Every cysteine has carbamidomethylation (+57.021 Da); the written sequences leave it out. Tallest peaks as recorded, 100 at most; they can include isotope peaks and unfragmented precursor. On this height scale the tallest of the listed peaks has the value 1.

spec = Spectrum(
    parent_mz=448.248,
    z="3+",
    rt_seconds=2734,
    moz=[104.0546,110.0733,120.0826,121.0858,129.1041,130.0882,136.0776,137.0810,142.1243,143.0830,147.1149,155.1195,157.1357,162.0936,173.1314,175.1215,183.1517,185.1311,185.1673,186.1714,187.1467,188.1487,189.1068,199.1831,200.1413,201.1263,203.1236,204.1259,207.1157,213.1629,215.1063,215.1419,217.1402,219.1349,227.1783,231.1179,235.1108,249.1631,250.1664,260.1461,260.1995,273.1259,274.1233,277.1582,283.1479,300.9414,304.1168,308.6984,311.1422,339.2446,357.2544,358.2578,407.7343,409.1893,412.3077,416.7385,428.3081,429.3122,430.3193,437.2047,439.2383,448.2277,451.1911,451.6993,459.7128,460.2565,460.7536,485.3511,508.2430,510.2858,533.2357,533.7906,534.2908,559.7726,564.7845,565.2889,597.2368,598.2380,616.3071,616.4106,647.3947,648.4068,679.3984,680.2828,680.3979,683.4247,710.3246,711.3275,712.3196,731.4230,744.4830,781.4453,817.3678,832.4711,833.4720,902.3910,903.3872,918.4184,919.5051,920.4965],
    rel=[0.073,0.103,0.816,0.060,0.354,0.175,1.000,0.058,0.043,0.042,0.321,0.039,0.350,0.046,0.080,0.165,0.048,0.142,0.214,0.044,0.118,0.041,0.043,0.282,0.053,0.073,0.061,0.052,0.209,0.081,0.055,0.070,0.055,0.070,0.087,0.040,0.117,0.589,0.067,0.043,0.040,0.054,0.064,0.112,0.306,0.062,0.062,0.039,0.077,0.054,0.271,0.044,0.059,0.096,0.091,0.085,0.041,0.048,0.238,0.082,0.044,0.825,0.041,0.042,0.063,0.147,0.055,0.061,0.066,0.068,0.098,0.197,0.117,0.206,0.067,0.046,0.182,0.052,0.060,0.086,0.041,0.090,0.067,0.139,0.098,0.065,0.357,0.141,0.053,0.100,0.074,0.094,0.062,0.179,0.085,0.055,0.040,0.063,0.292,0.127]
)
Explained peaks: 147.1149: y1 +K, 260.1995: y2 +I, 357.2544: y3 +P, 485.3511: y4 +K, 308.6984: y5++ +M, 731.4230: y6 +D, 832.4711: y7 +T, 416.7385: y7++, 919.5051: y8 +S, 460.2565: y8++, 533.7906: y9++ +F, 277.1582: b2 +LY, 129.1041: y1-H2O, 130.0882: y1-NH3, 339.2446: y3-H2O, 407.7343: y7-H2O++, 249.1631: a2, 304.1168: int(STD), 451.1911: int(FSTD), 104.0546: M immonium, 120.0826: F immonium, 136.0776: Y immonium, 121.0858: F immonium 13C, 137.0810: Y immonium 13C, 250.1664: a2 13C, 358.2578: y3 13C, 460.7536: y8++ 13C, 534.2908: y9++ 13C, 833.4720: y7 13C
Possible sequences:
- LYFSTDMKPIK (99%)
PTMs: none | Matched intensity: 43% | Bond coverage: 9 of 10 | Protein: 3'-5' exonuclease DinG (dinG, A0AAW9K8G3)

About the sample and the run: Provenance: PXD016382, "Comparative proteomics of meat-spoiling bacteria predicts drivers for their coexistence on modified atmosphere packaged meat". Recorded for this sample: material: bacterial cells; medium: meat simulation medium; time: exponential growth phase. The protease used was trypsin. Data were collected with HCD fragmentation on Q Exactive HF-X.